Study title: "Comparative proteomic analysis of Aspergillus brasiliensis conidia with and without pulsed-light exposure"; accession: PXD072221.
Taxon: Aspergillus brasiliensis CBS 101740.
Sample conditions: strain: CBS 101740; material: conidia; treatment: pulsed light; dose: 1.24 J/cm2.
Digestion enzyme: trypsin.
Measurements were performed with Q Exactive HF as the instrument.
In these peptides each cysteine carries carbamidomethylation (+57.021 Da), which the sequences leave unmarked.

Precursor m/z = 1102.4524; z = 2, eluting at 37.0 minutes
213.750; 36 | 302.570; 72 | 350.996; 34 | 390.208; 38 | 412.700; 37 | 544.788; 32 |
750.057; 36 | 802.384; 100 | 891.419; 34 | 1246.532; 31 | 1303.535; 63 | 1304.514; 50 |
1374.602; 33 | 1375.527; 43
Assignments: 390.208 [y3 +SQR] | 802.384 [y6 +PEW] | 1246.532 [y10] | 1374.602 [y12 +AG]
Putative peptide: AEGDAQEEAGEDEAPEWSQR (confidence 90%)
Modifications: none
Monoisotopic mass: 2202.8938 Da
Mass error: -1.6 ppm
Share of listed intensity explained: 32%
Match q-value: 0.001
Stretches of unproven order: A1-E8, A9-G10, E11-A14, P15-W17, S18-R20